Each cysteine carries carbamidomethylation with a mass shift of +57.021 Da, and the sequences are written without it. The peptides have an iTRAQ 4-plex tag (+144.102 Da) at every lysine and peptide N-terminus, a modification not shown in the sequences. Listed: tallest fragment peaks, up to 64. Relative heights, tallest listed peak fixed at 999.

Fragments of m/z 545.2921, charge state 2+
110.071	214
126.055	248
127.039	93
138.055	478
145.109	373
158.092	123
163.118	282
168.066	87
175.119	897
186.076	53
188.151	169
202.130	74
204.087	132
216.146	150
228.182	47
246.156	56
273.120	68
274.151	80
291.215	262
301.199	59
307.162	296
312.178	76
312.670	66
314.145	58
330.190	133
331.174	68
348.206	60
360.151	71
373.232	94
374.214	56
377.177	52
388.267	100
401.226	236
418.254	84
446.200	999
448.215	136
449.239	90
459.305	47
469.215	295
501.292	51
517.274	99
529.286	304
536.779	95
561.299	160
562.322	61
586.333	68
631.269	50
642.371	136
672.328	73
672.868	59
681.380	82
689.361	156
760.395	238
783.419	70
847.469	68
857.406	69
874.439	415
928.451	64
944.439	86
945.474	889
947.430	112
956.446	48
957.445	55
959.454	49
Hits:
1. ANAQLASDR (high)
Mods: only the fixed ones
Formula: C41[13C]3H76N15[15N]O16
Share of listed intensity explained: 42%
Backbone bonds with an ion: 7 of 8
Species: Mus musculus
Precursor neutral mass: 1088.570 Da
Order taken from the database: S7-D8
Peak assignments: 175.119 y1, 874.439 y8, 145.109 whole tag, 529.286 b4, 760.395 y7, 401.226 b3, 188.151 a1, 561.299 y5, 689.361 y6, 216.146 b1, 448.215 y4, 642.371 b5, 330.190 b2, 158.092 y1-NH3, 536.779 prec-NH3^2+, 373.232 a3, 312.178 b2-H2O, 672.328 y6-NH3, 360.151 y3-NH3, 783.419 b7-NH3, 857.406 y8-NH3, 273.120 y2-NH3, 314.145 NAQ internal, 377.177 y3, 501.292 a4

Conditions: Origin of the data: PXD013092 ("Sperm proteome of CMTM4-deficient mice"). The sample was obtained from Mus musculus. The sample: material: sperm; itraq mix: Cmtm4 knockout and wild type. Digest: trypsin. Instrument: Q Exactive.